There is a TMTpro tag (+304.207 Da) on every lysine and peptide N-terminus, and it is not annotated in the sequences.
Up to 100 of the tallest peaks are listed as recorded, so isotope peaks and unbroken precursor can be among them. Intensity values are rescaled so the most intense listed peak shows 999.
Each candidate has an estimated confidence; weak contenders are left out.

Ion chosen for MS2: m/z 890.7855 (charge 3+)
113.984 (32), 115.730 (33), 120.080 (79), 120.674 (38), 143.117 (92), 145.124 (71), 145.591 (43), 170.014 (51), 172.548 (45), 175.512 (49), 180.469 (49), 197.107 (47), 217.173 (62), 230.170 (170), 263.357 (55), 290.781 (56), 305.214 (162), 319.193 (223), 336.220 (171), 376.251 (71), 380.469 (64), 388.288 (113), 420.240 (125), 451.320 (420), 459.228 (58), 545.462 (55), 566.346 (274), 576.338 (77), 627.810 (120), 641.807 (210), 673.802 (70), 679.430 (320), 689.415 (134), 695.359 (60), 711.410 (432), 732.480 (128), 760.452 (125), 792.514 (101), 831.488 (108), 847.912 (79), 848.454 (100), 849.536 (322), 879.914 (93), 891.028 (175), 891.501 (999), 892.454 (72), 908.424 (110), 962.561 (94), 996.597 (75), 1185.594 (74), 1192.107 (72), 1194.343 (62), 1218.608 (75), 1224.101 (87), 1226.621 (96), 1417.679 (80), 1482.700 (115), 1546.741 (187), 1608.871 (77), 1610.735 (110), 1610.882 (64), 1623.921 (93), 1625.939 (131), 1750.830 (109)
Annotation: 711.410 [a3], 451.320 [y1], 849.536 [y5], 679.430 [y3], 566.346 [y2], 305.214 [tag ion], 420.240 [b1], 1610.735 [b11-CH4SO], 792.514 [y4], 120.080 [immonium F], 576.338 [b2], 996.597 [y6], 673.802 [b8(2+)]
Best match: DRYM(ox)SPM(ox)EAQEFGILDK 99%
Chemical formula: C104[13C]14H186N24[15N]4O37S2; Monoisotopic mass: 2669.3326 Da; Bond coverage: 9 of 16; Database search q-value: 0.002; Species: Mus musculus; Precursor neutral mass: 2669.335 Da

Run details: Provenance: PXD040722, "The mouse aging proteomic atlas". The sample originates from Mus musculus. The sample: strain: C57BL/6J; genotype: wild type; mixed in run: ages 6, 15, 24 and 30 months. Peptides were produced with trypsin as the protease. Analysis was carried out on Orbitrap Fusion Lumos.